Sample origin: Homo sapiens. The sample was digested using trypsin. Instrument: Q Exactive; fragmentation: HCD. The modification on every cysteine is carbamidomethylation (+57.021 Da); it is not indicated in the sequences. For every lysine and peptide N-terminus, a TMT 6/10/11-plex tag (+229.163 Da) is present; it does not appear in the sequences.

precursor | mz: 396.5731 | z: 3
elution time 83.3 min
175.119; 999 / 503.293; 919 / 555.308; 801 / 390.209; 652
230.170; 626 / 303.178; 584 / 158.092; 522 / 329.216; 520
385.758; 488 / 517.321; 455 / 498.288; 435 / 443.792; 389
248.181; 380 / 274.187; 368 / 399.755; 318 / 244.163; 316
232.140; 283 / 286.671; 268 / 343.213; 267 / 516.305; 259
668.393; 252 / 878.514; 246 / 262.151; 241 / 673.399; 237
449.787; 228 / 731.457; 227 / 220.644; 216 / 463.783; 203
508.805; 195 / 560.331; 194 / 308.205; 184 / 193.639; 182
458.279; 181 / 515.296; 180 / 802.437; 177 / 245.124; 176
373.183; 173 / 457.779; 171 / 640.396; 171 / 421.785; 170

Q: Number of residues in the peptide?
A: Residue count: 8.

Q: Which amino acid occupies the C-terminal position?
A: Arginine, R.

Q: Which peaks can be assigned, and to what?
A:
158.092,y1-NH3
175.119,y1
193.639,b1++
230.170,intact tag
245.124,y2-NH3
262.151,y2
286.671,b3++
343.213,b4++
373.183,y3-NH3
390.209,y3
399.755,b5++
463.783,b6++
498.288,b2-NH3
503.293,y4
555.308,b3-NH3
668.393,b4-NH3
673.399,y6
802.437,y7

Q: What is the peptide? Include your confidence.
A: REGILQSR, 0.99